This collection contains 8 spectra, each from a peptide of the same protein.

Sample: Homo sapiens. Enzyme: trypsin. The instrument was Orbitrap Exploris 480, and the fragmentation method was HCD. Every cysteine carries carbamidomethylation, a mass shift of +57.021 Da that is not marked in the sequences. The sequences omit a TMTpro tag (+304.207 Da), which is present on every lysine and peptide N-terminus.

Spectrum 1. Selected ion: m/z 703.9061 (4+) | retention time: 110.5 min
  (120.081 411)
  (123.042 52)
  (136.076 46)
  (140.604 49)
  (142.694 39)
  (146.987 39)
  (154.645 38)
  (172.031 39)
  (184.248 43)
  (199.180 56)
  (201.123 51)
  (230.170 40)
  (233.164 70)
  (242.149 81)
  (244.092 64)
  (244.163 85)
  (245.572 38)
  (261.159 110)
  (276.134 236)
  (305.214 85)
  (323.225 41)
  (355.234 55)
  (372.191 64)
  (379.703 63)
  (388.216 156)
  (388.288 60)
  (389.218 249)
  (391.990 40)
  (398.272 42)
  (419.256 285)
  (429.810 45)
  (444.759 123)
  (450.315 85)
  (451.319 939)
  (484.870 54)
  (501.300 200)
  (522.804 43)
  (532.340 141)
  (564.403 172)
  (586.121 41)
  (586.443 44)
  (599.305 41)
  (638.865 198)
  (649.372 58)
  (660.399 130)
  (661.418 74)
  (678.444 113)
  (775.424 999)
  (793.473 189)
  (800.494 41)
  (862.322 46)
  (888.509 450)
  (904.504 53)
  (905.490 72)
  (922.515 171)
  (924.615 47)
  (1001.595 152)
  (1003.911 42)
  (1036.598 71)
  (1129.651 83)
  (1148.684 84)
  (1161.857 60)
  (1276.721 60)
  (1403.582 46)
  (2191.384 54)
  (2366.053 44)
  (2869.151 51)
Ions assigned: y1 +K = 451.32 | y2 +I = 564.40 | y3 +N = 678.44 | y4 +D = 793.47 | y5 +E = 922.52 | y7 +LI = 1148.68 | b1 +N = 419.26 | b2 +L = 532.34 | b3 +Q = 660.40 | b4 +D = 775.42 | b5 +L = 888.51 | b6 +L = 1001.60 | b7 +Q = 1129.65 | b8 +F = 1276.72 | y3-NH3 = 661.42 | y5-H2O = 904.50 | y5-NH3 = 905.49 | internal FI-CO = 233.16 | internal LQ = 242.15 | internal QD = 244.09 | internal FI = 261.16 | internal QF = 276.13 | internal LLQ = 355.23 | internal LQF = 389.22 | immonium F = 120.08 | tag ion = 305.21
Candidate: NLQDLLQFIFQLIEDNIK
Match probability: 95%
Other possibilities: n/a

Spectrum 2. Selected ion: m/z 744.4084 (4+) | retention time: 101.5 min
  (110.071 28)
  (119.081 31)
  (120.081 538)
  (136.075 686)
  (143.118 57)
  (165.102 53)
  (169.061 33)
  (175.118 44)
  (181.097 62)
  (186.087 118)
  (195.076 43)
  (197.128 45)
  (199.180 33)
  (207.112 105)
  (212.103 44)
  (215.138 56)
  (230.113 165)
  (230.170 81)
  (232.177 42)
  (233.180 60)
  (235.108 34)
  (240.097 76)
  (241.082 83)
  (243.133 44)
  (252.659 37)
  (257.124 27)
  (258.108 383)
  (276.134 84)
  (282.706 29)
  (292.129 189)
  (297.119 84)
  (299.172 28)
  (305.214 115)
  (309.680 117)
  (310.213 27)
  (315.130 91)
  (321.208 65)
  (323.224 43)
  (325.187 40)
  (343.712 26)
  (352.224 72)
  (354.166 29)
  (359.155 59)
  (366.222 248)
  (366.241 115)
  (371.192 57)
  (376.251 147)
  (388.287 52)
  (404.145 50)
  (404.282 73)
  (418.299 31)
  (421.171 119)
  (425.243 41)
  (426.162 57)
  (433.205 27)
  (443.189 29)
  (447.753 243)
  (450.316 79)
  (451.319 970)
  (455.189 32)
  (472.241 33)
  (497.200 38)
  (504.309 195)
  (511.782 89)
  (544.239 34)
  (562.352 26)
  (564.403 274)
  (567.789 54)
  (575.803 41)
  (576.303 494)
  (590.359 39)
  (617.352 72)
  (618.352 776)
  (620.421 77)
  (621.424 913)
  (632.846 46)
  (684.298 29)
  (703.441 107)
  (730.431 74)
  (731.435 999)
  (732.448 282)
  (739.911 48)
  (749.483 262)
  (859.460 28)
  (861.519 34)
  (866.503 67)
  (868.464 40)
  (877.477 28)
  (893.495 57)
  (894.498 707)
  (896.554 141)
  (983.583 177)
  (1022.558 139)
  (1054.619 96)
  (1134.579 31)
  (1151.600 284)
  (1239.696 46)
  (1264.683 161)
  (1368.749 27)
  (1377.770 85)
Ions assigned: y1 +K = 451.32 | y2 +L = 564.40 | y2 2+ = 282.71 | y3 +G = 621.42 | y4 +Q = 749.48 | y5 +F = 896.55 | y6 +S = 983.58 | y7 +A = 1054.62 | y9 +GQ = 1239.70 | y10 +E = 1368.75 | b1 +A = 376.25 | b2 +Q = 504.31 | b3 +N = 618.35 | b4 +L = 731.44 | b5 +Y = 894.50 | b6 +Q = 1022.56 | b7 +E = 1151.60 | b8 +L = 1264.68 | b9 +L = 1377.77 | b5-NH3 = 877.48 | b7-NH3 = 1134.58 | a3 = 590.36 | a4 = 703.44 | a5 = 866.50 | prec-H2O 4+ = 739.91 | internal GQ = 186.09 | internal LT-H2O = 197.13 | internal SF-CO = 207.11 | internal TQ-H2O = 212.10 | internal LT = 215.14 | internal TQ = 230.11 | internal SF = 235.11 | internal QE-H2O = 240.10 | internal EL = 243.13 | internal GQA = 257.12 | internal QE = 258.11 | internal FQ = 276.13 | internal YQ = 292.13 | internal QEG-H2O = 297.12 | internal QGL = 299.17 | internal QEG = 315.13 | internal TQE = 359.16 | internal QEL = 371.19 | internal YQE = 421.17 | internal QEGQ = 443.19 | internal LTQE = 472.24 | immonium F = 120.08 | immonium Y = 136.08 | tag ion = 305.21
Candidate: AQNLYQELLTQEGQASFQGLK
Match probability: 99%
Other possibilities: n/a

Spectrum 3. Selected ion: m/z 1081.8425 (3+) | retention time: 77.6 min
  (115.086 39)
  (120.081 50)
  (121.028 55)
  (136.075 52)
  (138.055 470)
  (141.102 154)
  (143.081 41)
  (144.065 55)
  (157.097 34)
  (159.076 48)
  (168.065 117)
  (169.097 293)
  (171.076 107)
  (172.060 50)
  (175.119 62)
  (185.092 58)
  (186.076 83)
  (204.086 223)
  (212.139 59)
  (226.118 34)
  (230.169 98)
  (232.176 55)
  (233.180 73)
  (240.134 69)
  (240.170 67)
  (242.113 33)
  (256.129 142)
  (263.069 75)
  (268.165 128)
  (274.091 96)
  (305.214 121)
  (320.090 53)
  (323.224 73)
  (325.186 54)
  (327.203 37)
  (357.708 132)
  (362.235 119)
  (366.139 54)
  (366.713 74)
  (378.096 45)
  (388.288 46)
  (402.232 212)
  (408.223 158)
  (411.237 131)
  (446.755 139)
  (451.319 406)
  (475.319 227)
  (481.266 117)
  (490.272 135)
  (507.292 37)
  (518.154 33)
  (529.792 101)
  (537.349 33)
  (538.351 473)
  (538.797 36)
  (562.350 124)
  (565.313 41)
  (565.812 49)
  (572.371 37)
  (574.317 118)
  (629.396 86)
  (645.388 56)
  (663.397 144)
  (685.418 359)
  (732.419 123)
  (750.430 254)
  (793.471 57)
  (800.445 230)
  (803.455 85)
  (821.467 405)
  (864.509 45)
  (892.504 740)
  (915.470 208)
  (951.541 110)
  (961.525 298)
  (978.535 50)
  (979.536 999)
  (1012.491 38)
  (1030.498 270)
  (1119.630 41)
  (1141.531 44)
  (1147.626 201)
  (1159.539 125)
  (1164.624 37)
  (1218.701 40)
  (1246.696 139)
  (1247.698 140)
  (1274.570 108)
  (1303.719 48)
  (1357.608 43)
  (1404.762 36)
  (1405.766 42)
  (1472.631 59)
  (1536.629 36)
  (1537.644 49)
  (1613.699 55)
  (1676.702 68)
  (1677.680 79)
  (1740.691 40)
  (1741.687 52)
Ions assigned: y1 +K = 451.32 | y2 +S = 538.35 | y3 +F = 685.42 | y4 +D = 800.45 | y5 +D = 915.47 | y6 +D = 1030.50 | y7 +E = 1159.54 | y8 +D = 1274.57 | y10 +DM[+15.9949] = 1536.63 | y12 +GM[+15.9949] = 1740.69 | b1 +G = 362.24 | b2 +I = 475.32 | b3 +S = 562.35 | b4 +T = 663.40 | b5 +S = 750.43 | b6 +A = 821.47 | b7 +A = 892.50 | b8 +S = 979.54 | b10 +PA = 1147.63 | b11 +V = 1246.70 | b12 +G = 1303.72 | b13 +T = 1404.76 | y6-H2O = 1012.49 | y7-H2O = 1141.53 | y9-CH4SO = 1357.61 | y10-CH4SO = 1472.63 | b4-H2O = 645.39 | b5-H2O = 732.42 | b6-H2O = 803.46 | b8-H2O = 961.53 | a6 = 793.47 | a7 = 864.51 | a8 = 951.54 | a10 = 1119.63 | a11 = 1218.70 | internal AA-CO = 115.09 | internal PA-CO = 141.10 | internal AA = 143.08 | internal VG = 157.10 | internal SA = 159.08 | internal PA = 169.10 | internal SP = 185.09 | internal ASP = 256.13 | internal M[+15.9949]D = 263.07 | internal PAV = 268.17 | internal GM[+15.9949]D = 320.09 | internal PAVG = 325.19 | internal DM[+15.9949]D = 378.10 | immonium F = 120.08 | tag ion = 305.21 | b11 iso1 = 1247.70 | b13 iso1 = 1405.77 | y10 iso1 = 1537.64 | y12 iso1 = 1741.69
Candidate: GISTSAASPAVGTVGM[+15.9949]DM[+15.9949]DEDDDFSK
Match probability: 99%
Other possibilities: n/a

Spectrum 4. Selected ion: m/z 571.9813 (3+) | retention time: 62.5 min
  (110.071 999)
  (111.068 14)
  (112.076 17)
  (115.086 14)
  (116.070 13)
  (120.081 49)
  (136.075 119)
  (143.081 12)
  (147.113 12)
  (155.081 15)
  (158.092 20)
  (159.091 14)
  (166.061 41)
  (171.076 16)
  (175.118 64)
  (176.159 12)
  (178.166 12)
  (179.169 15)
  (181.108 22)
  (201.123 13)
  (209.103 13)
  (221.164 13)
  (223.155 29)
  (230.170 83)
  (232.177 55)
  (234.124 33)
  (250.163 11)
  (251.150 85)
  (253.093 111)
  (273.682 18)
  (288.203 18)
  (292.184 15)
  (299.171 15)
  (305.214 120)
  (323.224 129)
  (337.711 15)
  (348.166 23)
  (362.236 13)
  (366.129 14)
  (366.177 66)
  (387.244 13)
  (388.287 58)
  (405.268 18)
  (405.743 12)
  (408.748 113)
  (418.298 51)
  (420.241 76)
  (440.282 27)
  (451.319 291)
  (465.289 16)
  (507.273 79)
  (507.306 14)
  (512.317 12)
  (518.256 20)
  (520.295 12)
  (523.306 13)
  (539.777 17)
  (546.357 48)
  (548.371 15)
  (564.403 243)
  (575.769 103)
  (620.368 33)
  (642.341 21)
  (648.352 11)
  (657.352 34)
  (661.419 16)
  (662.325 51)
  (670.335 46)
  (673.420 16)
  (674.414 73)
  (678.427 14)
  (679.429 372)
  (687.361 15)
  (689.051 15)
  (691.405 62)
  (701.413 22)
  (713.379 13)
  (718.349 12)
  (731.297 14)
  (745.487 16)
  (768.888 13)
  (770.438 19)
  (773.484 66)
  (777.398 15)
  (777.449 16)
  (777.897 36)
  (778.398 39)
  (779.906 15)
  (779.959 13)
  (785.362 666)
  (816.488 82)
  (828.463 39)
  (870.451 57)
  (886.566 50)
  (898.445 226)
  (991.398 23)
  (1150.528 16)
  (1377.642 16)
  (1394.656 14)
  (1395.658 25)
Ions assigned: y1 +K = 451.32 | y2 +L = 564.40 | y3 +D = 679.43 | y4 +H = 816.49 | y4 2+ = 408.75 | y5 2+ +L = 465.29 | b1 +D = 420.24 | b2 +S = 507.27 | b3 +Y = 670.34 | b4 +D = 785.36 | b5 +L = 898.45 | b6 2+ +H = 518.26 | b7 +D = 1150.53 | b7 2+ = 575.77 | y3-H2O = 661.42 | a3 = 642.34 | a5 = 870.45 | internal LH-CO = 223.16 | internal LH = 251.15 | internal HD = 253.09 | internal SYD = 366.13 | internal DLH = 366.18 | immonium H = 110.07 | immonium Y = 136.08 | tag ion = 305.21
Candidate: DSYDLHDLK
Match probability: 99%
Other possibilities: n/a

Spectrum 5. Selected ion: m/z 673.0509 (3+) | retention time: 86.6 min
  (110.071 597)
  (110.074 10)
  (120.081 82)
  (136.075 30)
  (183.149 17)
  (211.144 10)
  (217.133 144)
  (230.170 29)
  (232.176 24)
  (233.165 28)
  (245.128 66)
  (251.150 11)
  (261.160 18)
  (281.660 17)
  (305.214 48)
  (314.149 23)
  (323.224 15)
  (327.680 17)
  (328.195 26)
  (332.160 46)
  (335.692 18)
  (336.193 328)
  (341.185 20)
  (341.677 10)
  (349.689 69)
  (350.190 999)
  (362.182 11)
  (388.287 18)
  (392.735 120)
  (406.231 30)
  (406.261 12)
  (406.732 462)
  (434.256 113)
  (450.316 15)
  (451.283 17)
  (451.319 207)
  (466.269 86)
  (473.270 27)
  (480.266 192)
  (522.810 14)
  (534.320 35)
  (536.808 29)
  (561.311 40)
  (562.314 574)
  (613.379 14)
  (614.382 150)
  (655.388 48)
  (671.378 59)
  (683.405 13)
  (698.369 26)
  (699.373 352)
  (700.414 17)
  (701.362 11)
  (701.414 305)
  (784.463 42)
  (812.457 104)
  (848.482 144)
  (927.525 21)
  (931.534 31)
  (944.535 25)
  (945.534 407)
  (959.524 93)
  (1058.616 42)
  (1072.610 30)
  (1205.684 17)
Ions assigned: y1 +K = 451.32 | y2 +Y = 614.38 | y3 +S = 701.41 | y4 +F = 848.48 | y5 +P = 945.53 | y5 2+ = 473.27 | y6 +L = 1058.62 | y7 +F = 1205.68 | b1 +E = 434.26 | b2 +Q = 562.31 | b3 +H = 699.37 | b3 2+ = 350.19 | b4 +L = 812.46 | b4 2+ = 406.73 | b5 +F = 959.52 | b5 2+ = 480.27 | b6 +L = 1072.61 | b6 2+ = 536.81 | y3-H2O = 683.41 | y5-H2O = 927.53 | b3-H2O 2+ = 341.19 | b3-NH3 2+ = 341.68 | a1 = 406.26 | a2 = 534.32 | a3 = 671.38 | a4 = 784.46 | a5 = 931.53 | internal LP-CO = 183.15 | internal LP = 211.14 | internal PF-CO = 217.13 | internal LF-CO = 233.17 | internal PF = 245.13 | internal HL = 251.15 | internal LF = 261.16 | internal PFS-H2O = 314.15 | internal PFS = 332.16 | immonium H = 110.07 | immonium F = 120.08 | immonium Y = 136.08 | tag ion = 305.21
Candidate: EQHLFLPFSYK
Match probability: 99%
Other possibilities: n/a

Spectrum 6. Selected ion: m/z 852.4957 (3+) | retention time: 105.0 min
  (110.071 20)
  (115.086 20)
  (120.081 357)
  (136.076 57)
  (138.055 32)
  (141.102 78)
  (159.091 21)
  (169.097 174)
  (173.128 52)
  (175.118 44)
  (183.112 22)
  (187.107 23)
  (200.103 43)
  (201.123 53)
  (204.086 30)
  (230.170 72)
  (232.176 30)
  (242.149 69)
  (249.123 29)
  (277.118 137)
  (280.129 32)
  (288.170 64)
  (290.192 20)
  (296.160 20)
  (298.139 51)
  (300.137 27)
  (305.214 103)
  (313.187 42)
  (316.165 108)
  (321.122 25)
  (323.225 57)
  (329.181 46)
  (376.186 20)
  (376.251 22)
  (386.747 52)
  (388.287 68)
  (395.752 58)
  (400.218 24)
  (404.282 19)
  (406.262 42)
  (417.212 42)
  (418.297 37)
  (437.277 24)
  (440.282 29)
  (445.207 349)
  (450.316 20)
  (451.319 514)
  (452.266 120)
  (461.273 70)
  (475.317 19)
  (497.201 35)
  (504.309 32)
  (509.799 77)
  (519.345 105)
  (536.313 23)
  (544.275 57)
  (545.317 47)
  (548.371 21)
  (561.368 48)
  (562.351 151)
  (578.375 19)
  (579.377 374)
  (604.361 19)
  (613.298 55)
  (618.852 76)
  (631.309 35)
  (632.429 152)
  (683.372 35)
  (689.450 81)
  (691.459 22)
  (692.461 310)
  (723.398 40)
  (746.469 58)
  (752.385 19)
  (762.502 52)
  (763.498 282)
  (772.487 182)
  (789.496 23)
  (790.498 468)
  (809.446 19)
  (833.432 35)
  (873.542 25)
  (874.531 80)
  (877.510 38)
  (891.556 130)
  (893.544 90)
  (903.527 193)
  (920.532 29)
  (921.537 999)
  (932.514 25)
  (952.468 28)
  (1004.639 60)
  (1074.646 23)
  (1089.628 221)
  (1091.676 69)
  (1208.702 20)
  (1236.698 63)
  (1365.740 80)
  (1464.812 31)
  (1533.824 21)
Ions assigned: y1 +K = 451.32 | y2 +Q = 579.38 | y2 2+ = 290.19 | y3 +L = 692.46 | y4 +A = 763.50 | y5 +Q = 891.56 | y6 +L = 1004.64 | y7 +S = 1091.68 | b1 +T = 406.26 | b2 +I = 519.35 | b3 +L = 632.43 | b4 +G = 689.45 | b5 +T = 790.50 | b6 +M = 921.54 | b8 +PA = 1089.63 | b9 +F = 1236.70 | b10 +E = 1365.74 | b11 +V = 1464.81 | y2-H2O = 561.37 | y2-NH3 = 562.35 | y4-NH3 = 746.47 | y5-NH3 = 874.53 | y7-NH3 = 1074.65 | b5-H2O = 772.49 | b6-H2O = 903.53 | b12-H2O = 1533.82 | a5 = 762.50 | a6 = 893.54 | a9 = 1208.70 | internal PA-CO = 141.10 | internal PA = 169.10 | internal SL-CO = 173.13 | internal SL-H2O = 183.11 | internal VS = 187.11 | internal QA = 200.10 | internal SL = 201.12 | internal LQ = 242.15 | internal FE-CO = 249.12 | internal FE = 277.12 | internal MPA = 300.14 | internal LQA = 313.19 | internal PAF = 316.17 | internal SLQ = 329.18 | internal FEV = 376.19 | internal SLQA = 400.22 | internal PAFE = 445.21 | internal PAFEV = 544.28 | internal PAFEVS = 631.31 | immonium F = 120.08 | tag ion = 305.21
Candidate: TILGTMPAFEVSLQALQK
Match probability: 99%
Other possibilities: n/a

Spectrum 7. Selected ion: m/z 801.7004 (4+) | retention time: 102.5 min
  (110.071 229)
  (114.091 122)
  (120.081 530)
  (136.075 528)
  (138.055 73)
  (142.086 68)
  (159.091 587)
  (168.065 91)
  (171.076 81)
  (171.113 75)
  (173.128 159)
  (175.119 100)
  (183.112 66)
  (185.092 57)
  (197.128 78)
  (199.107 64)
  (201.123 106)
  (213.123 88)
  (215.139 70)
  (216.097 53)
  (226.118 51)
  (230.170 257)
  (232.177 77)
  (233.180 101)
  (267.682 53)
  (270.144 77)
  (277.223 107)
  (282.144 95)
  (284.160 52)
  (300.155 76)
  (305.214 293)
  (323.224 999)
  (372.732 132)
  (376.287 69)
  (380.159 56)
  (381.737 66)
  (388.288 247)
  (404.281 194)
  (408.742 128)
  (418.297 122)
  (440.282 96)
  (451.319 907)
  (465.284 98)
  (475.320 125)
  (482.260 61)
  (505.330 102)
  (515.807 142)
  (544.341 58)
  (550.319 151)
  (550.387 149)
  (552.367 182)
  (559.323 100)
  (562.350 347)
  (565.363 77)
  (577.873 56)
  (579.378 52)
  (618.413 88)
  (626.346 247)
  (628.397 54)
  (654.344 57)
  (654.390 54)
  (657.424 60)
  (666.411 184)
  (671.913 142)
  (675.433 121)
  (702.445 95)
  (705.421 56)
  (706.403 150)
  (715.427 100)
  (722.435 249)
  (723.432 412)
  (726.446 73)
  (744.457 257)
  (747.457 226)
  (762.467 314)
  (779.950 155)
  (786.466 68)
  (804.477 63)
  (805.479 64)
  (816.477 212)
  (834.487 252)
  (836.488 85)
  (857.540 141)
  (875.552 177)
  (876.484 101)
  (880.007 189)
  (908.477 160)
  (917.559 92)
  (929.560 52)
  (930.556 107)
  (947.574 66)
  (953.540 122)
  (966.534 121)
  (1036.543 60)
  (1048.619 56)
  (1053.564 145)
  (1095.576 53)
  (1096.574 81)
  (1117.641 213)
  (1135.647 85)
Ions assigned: y1 +K = 451.32 | y2 +V = 550.39 | y4 +GD = 722.44 | y5 2+ +K = 577.87 | y6 2+ +T = 628.40 | y7 2+ +S = 671.91 | y8 2+ +S = 715.43 | y9 2+ +E = 779.95 | y10 2+ +I = 836.49 | y11 2+ +S = 880.01 | y12 2+ +F = 953.54 | b1 +L = 418.30 | b2 +S = 505.33 | b3 +L = 618.41 | b4 +E = 747.46 | b5 +S = 834.49 | b6 +L = 947.57 | b7 +T = 1048.62 | b8 +S = 1135.65 | b5-H2O = 816.48 | b6-H2O = 929.56 | b8-H2O = 1117.64 | internal TKGD = 706.40 | immonium F = 120.08 | immonium Y = 136.08 | tag ion = 305.21
Candidate: LSLESLTSYFSIESSTKGDVK
Match probability: 99%
Other possibilities: n/a

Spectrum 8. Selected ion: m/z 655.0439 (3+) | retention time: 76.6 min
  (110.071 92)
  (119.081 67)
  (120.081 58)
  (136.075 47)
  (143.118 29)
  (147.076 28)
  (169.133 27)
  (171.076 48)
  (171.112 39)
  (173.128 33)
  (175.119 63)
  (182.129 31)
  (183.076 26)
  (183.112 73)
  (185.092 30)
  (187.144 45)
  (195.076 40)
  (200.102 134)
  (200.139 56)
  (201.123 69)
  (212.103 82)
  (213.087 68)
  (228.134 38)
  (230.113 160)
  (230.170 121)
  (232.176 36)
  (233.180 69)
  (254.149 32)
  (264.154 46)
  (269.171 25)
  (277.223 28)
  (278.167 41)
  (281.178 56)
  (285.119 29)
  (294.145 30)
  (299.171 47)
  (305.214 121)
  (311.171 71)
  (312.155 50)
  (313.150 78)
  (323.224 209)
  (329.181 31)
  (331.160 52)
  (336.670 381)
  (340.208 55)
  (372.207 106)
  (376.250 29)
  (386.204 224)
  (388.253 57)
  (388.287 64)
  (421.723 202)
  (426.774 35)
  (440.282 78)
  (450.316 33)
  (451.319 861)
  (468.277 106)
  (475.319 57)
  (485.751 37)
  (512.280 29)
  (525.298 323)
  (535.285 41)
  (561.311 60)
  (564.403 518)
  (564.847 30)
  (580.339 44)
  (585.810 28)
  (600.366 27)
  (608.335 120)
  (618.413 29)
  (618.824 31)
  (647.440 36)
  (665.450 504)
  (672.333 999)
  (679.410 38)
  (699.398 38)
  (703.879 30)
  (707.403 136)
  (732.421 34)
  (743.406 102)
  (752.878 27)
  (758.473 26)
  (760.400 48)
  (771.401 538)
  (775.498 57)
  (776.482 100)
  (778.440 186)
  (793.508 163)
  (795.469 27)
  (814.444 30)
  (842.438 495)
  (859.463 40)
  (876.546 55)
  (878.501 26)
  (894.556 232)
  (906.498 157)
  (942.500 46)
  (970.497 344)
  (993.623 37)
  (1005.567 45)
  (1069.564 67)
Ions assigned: y1 +K = 451.32 | y2 +L = 564.40 | y3 +T = 665.45 | y4 +Q = 793.51 | y5 +T = 894.56 | y6 +V = 993.62 | b1 +Y = 468.28 | b2 +G = 525.30 | b3 +M[+15.9949] = 672.33 | b4 +V = 771.40 | b5 +A = 842.44 | b6 +Q = 970.50 | b7 +V = 1069.56 | y3-H2O = 647.44 | y4-H2O = 775.50 | y4-NH3 = 776.48 | y4-H2O 2+ = 388.25 | y5-H2O = 876.55 | b3-CH4SO = 608.34 | b4-CH4SO = 707.40 | b5-CH4SO = 778.44 | b6-CH4SO = 906.50 | b7-CH4SO = 1005.57 | a1 = 440.28 | a4 = 743.41 | a5 = 814.44 | a6 = 942.50 | internal VA-CO = 143.12 | internal VA = 171.11 | internal VT-CO = 173.13 | internal VT-H2O = 183.11 | internal AQ = 200.10 | internal QV-CO = 200.14 | internal VT = 201.12 | internal TQ-H2O = 212.10 | internal QV = 228.13 | internal TQ = 230.11 | internal VAQ = 299.17 | internal QVT-H2O = 311.17 | internal TQT-H2O = 313.15 | internal QVT = 329.18 | internal TQT = 331.16 | immonium Y = 136.08 | tag ion = 305.21
Candidate: YGM[+15.9949]VAQVTQTLK
Match probability: 99%
Other possibilities: n/a

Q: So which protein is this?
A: Apolipoprotein B-100 (APOB, P04114).